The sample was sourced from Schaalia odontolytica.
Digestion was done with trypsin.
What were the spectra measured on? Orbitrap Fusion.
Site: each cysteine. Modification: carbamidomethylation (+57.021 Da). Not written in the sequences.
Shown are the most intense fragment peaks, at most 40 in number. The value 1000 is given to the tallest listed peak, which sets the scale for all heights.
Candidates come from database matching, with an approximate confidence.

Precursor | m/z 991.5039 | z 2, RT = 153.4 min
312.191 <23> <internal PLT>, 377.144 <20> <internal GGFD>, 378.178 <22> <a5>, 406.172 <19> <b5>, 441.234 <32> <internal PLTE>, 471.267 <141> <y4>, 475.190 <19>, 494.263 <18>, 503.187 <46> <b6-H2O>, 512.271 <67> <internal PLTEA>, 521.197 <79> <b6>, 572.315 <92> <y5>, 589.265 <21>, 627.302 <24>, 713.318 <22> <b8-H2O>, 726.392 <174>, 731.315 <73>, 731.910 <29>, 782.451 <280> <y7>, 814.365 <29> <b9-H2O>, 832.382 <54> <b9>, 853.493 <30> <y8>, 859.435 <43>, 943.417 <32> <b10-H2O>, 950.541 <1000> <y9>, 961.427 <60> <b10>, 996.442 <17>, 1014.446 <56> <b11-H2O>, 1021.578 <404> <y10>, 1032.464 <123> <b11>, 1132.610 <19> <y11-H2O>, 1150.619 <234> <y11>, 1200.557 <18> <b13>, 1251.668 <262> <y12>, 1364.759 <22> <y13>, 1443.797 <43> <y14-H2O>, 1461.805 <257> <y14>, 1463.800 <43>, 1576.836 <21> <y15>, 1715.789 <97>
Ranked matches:
  SGGGFDPLTEAPAPITPAQR - 99%
Mods: none | Calculated monoisotopic mass: 1980.9905 Da | Precursor error: +1.4 ppm | Cleavages seen: 11 of 19 | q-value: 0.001 | Taxon: Schaalia odontolytica | Precursor neutral mass: 1980.993 Da | Order not shown by the fragments: S1-F5, P14-I15, P17-R20